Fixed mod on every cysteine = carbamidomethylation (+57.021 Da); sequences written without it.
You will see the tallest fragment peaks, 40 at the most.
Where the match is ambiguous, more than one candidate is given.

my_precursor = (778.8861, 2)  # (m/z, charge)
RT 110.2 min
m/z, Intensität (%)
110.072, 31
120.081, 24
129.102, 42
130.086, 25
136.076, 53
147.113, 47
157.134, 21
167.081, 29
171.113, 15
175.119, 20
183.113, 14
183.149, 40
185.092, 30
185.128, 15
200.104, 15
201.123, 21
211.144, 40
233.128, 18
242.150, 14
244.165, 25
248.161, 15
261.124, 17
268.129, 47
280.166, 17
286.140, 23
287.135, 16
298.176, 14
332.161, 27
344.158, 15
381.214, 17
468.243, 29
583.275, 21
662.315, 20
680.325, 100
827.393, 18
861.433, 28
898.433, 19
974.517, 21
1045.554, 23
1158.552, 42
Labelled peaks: y1 +K 147.113; y2 +T 248.161; y4 +GY 468.243; y5 +N(deam) 583.275; y6 +P 680.325; y7 +F 827.393; y8 +A 898.433; y10 +PY 1158.552; b2 +LP 211.144; b3 +S 298.176; y1-H2O 129.102; y1-NH3 130.086; y6-H2O 662.315; b3-H2O 280.166; b4-H2O 381.214; a2 183.149; internal PS-H2O 167.081; internal PS 185.092; internal PY-CO 233.128; internal PY 261.124; internal PST-H2O 268.129; internal PST 286.140; internal PYA 332.161; imm. F 120.081; imm. Y 136.076
Ranking:
  LPSTPYAFPN(deam)GYTK [0.99]
Modified residues: deamidation on N10; Molecular formula: C74H105N15O22; Cleavages seen: 10 of 13; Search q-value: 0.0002; Source protein: Actin-related protein 4 (swsn-6, Q9N4N4); Residues: 288-301; Species: Caenorhabditis elegans

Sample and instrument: Species listed for the study: Caenorhabditis elegans and Homo sapiens. Digest: trypsin. The measurements used Q Exactive HF as the mass spectrometer and HCD for fragmentation.